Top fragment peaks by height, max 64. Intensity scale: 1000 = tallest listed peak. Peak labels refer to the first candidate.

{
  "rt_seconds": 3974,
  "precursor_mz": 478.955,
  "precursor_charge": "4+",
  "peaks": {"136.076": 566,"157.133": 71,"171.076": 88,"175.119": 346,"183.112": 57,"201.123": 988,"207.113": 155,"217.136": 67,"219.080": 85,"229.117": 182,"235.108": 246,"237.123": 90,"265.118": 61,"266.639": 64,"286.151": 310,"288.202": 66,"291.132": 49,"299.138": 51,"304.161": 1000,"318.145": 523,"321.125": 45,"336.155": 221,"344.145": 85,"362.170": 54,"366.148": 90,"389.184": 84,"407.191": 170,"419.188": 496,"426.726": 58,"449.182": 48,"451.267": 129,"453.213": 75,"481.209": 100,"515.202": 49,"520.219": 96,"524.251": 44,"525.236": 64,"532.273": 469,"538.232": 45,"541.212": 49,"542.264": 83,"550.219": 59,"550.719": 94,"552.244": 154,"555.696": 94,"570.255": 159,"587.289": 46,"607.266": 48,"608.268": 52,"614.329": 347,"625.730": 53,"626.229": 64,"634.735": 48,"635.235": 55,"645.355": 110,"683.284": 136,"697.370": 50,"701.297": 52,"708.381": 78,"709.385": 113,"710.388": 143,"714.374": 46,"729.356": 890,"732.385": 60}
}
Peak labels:
- 304.161: y2+
- 201.123: internal SI
- 136.076: imm. Y
- 318.145: b3-H2O+
- 419.188: y3+
- 532.273: y4+
- 175.119: y1+
- 286.151: y2-H2O+
- 235.108: b2+
- 336.155: b3+
- 229.117: internal LD
- 407.191: internal ATYA
- 570.255: b5+
- 207.113: a2+
- 552.244: b5-H2O+
- 683.284: b6-H2O+
- 645.355: y5+
- 481.209: b4-H2O+
- 237.123: internal TY-CO
- 366.148: internal YAM
- 542.264: a5+
- 266.639: y4++
- 265.118: internal TY
- 732.385: y6+
- 550.219: y10++
- 183.112: internal SI-H2O
- 701.297: b6+
- 541.212: y10-H2O++
- 714.374: y6-H2O+
Possible sequences:
- YATYAMLAGDASILDER plus an iron(III) ion in place of three protons (+52.911 Da), site not determined, 0.90
Protein: Allophycocyanin beta chain (apcB, Q01952); Organism: Synechocystis sp.

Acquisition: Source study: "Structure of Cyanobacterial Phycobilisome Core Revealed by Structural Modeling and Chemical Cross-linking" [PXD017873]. This sample is of Synechocystis sp. PCC 6803 substr. GT-S origin. The study aims to model the structure of the cyanobacterial phycobilisome core and its coupling to the photosystems. Isolated phycobilisome core preparations were cross-linked with an isotope-coded cross-linker, and the cross-links were identified by mass spectrometry. The cross-link restraints were combined with homology modeling. Sample details: treatment: BS3 chemical cross-linking. The proteins were cleaved with trypsin. These spectra were measured on Q Exactive HF.